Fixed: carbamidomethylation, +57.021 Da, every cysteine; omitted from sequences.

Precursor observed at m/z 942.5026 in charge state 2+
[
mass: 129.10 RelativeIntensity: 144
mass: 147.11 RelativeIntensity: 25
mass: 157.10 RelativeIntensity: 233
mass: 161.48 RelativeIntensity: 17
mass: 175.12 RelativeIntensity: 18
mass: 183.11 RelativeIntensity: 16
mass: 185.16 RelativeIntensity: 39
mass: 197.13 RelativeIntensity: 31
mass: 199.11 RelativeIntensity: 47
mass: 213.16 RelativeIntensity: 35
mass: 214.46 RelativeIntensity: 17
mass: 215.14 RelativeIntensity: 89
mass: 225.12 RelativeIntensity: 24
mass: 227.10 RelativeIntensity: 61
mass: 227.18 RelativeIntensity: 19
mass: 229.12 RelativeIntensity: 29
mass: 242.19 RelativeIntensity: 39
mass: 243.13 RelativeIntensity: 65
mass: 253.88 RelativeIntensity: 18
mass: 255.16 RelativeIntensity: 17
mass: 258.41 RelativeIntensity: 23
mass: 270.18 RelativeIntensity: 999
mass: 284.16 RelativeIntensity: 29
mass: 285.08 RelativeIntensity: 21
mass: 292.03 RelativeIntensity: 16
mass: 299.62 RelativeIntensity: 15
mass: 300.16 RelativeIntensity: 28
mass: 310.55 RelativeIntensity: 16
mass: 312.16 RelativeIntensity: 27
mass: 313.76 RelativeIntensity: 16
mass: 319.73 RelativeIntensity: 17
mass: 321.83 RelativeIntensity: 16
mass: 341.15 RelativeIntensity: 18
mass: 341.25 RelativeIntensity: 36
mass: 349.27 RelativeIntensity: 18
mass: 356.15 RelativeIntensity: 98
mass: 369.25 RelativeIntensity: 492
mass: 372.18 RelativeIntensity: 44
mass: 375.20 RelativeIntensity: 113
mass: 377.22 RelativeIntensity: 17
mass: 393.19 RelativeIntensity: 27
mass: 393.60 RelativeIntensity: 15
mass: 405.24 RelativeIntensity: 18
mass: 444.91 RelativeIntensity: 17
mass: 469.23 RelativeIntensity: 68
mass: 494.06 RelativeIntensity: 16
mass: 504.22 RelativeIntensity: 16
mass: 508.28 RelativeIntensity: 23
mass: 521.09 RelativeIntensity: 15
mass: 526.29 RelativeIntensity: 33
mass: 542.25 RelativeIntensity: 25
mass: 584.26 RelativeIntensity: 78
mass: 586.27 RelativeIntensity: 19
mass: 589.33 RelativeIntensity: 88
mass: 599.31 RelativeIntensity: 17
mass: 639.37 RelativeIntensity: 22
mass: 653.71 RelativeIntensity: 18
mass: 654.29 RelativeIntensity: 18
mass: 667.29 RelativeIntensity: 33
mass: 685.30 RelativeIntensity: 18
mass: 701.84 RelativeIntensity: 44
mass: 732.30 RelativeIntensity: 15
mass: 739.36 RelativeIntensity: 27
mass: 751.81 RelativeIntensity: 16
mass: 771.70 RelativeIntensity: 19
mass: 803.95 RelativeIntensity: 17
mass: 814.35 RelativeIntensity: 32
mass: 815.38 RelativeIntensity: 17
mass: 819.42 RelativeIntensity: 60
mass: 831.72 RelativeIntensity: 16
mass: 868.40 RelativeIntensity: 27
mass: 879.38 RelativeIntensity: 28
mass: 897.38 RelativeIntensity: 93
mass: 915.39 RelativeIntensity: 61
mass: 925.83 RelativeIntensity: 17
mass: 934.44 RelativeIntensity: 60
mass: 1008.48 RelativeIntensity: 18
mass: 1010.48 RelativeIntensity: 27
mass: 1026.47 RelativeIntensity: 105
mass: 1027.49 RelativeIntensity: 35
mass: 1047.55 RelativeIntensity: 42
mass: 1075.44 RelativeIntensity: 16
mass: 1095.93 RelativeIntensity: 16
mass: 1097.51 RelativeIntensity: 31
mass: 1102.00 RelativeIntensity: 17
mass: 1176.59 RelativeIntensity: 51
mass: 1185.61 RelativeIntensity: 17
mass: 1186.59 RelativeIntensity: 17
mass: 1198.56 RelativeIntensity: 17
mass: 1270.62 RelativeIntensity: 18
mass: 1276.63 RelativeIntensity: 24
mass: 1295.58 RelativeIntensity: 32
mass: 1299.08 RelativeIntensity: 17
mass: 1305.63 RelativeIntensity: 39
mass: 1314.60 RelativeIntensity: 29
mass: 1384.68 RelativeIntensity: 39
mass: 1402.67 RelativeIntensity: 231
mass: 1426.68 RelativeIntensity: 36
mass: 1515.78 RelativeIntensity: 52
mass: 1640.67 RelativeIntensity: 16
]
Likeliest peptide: (carb)-LLVLPEELDTETINNK (0.99)
PTMs: carbamylation on the N-terminus
Monoisotopic mass: 1882.9888 Da
Protein match: Serine beta-lactamase-like protein LACTB, mitochondrial (LACTB, P83111)
Position in protein: 496-511
Protein's organism: Homo sapiens
Observed mass: 1882.991 Da
Peak annotations: y1+ = 147.11, y3+ = 375.20, y5+ = 589.33, y7+ = 819.42, y8+ = 934.44, y9+ = 1047.55, y10+ = 1176.59, y11+ = 1305.63, y12+ = 1402.67, y12++ = 701.84, y13+ = 1515.78, b1+ = 157.10, b2+ = 270.18, b3+ = 369.25, y12-H2O+ = 1384.68, a1+ = 129.10, a2+ = 242.19, a3+ = 341.25, int LV-CO = 185.16, int TI-H2O = 197.13, int PE-CO = 199.11, int LV = 213.16, int TI = 215.14, int PE = 227.10, int LD = 229.12, int PEE = 356.15, int LPEE = 469.23, int PEELD = 584.26
Likely also present: EIEVDSSPSVLEILDTAGTEQFASMR [z=3] - y1+ = 175.12, b2+ = 243.13, b3+ = 372.18, y3+ = 393.19, b5+ = 586.27, y6+ = 739.36, y7+ = 868.40, y9+ = 1026.47, y10+ = 1097.51, y11+ = 1198.56

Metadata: Sample organism: Homo sapiens. Recorded for this sample: clinical group: histologically normal; time: adult; material: monocytes; extract: basic reversed-phase peptide fractionation; method: basic reversed-phase fractionation, LTQ Orbitrap Elite; fraction: 13. Precursors were fragmented using HCD.